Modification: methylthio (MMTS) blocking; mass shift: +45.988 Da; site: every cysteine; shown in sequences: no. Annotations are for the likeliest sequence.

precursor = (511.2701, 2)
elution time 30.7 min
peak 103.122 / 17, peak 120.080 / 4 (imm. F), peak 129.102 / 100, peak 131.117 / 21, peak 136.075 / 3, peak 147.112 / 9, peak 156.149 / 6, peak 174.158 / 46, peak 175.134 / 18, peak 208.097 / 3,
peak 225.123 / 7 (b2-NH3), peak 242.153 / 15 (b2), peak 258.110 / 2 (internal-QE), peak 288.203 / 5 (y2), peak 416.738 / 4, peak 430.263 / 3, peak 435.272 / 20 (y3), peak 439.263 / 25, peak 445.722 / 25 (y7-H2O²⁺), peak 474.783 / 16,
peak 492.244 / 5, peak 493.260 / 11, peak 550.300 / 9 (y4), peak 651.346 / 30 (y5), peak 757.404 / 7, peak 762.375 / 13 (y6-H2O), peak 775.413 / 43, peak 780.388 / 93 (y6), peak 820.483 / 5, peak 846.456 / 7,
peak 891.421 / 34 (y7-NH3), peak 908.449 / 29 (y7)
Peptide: IQETDFLR (0.99)
Theoretical neutral mass: 1020.5240 Da
Intensity explained: 45%
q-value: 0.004
Observed mass: 1020.526 Da
Termini: one end was not made by the enzyme

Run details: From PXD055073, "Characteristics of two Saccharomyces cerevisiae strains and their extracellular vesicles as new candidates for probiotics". Taxonomy: Saccharomyces cerevisiae. Dried EV pellets were lysed in SDS/TCEP, alkylated with MMTS, processed by SP3 and digested with trypsin. Peptides ran on an Evosep One with an 88-min C18 gradient and an Orbitrap Exploris 480, positive-mode DDA with HCD. Sample details: material: extracellular vesicles. Cleavage enzyme: trypsin.